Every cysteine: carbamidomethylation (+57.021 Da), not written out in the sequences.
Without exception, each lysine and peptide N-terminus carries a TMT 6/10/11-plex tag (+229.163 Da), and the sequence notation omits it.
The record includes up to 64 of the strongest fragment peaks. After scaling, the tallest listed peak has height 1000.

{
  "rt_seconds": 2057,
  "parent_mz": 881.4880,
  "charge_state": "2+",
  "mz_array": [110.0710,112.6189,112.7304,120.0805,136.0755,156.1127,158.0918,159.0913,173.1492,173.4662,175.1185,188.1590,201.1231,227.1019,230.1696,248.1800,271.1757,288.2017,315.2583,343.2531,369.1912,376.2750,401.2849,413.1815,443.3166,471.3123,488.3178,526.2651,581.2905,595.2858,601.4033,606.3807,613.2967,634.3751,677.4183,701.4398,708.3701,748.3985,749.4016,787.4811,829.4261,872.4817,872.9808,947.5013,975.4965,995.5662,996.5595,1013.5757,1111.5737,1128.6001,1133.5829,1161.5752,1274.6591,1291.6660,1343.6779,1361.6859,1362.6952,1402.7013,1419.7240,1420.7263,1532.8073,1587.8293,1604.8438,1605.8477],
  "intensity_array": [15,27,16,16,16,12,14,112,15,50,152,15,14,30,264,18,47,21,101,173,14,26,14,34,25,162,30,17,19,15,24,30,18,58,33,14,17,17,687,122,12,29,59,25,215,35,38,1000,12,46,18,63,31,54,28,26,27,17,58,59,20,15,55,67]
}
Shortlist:
* LQYDPEWLSILR 0.99
Precursor mass error: -2.8 ppm | Explained intensity: 88% | Cleavages seen: 10 of 11 | Observed mass: 1760.961 Da | Residues the ladder does not order: P5-E6
Fragment annotation:
mz,ion
136.0755,Y immonium
158.0918,y1-NH3
159.0913,W immonium
175.1185,y1
201.1231,int(LS)
227.1019,int(PE)
230.1696,cleaved tag
271.1757,y2-NH3
288.2017,y2
315.2583,a1
343.2531,b1
401.2849,y3
413.1815,int(PEW)
443.3166,a2
471.3123,b2
488.3178,y4
526.2651,int(PEWL)
601.4033,y5
606.3807,a3
613.2967,int(PEWLS)
634.3751,b3
749.4016,b4
787.4811,y6
829.4261,b5-NH3
872.4817,parent-H2O++
872.9808,parent-NH3++
947.5013,a6
975.4965,b6
995.5662,y8-H2O
1013.5757,y8
1111.5737,y9-NH3
1128.6001,y9
1133.5829,a7
1161.5752,b7
1274.6591,b8
1291.6660,y10
1343.6779,b9-H2O
1361.6859,b9
1362.6952,b9 iso1
1402.7013,y11-NH3
1419.7240,y11
1420.7263,y11 iso1

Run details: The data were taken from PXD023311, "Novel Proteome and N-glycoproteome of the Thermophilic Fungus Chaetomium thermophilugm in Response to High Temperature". This sample is of Thermochaetoides thermophila origin. Experimental condition: strain: CGMCC 3.17990; material: mycelium; medium: CCM medium; time: 3 days growth; temperature: 30, 50 and 55 °C mixed in one TMT set; fraction: 15. The digest was prepared with trypsin. MS instrument: Q Exactive Plus | fragmentation: HCD.